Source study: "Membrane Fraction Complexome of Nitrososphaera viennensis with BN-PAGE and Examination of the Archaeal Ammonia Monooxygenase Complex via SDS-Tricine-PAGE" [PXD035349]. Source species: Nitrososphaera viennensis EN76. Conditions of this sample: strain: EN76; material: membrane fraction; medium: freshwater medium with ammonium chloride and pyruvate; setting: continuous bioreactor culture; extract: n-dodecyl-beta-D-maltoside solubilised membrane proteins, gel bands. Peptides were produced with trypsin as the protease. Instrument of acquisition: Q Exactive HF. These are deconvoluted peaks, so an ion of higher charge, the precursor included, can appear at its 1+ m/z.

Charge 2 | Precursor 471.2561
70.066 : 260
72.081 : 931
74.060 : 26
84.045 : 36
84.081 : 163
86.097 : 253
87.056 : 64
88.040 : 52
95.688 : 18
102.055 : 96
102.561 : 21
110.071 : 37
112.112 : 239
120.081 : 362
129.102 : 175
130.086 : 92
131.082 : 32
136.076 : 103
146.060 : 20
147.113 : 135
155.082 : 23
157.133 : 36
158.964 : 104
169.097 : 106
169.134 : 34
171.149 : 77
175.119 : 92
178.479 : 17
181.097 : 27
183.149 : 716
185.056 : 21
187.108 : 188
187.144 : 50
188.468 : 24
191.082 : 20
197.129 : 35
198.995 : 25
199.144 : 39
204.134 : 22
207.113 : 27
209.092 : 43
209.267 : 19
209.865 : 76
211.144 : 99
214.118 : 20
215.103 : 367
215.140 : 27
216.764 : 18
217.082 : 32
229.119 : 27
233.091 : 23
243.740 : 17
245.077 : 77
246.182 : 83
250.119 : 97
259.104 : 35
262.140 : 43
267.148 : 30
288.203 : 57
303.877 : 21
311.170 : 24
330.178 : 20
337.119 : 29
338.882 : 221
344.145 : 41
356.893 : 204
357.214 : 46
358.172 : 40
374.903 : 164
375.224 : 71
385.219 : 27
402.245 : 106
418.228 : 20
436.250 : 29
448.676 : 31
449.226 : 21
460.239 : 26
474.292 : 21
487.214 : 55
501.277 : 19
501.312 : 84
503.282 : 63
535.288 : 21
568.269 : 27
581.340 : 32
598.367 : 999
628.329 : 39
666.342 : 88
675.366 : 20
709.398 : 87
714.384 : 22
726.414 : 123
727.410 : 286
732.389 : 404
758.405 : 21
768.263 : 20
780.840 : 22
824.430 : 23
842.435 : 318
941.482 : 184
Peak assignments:
P immonium	70.066
V immonium	72.081
E-H2O immonium	84.045
L/I immonium	86.097
N immonium	87.056
D immonium	88.040
E immonium	102.055
internal PV-CO	169.134
y1+	175.119
a2+	187.108
internal PV	197.129
internal VN	214.118
b2+	215.103
internal DE-CO	217.082
internal DE	245.077
y2+	288.203
internal PVN	311.170
b3+	344.145
y3-NH3+	385.219
y3+	402.245
y4+	501.312
y5-NH3+	581.340
y5+	598.367
y6-H2O+	709.398
y6+	727.410
y7-H2O+	824.430
y7+	842.435
Sequence: VDEPVNLR, probability 0.99
Modified residues: none
Monoisotopic mass: 940.4978 Da
Precursor error: -0.2 ppm
Intensity explained: 46%
Cleavages seen: 7 of 7
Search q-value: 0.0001
Source protein: Uncharacterized protein (NVIE_020230, A0A060HM78)
Species: Nitrososphaera viennensis
Observed mass: 940.498 Da
Stretches of unproven order: none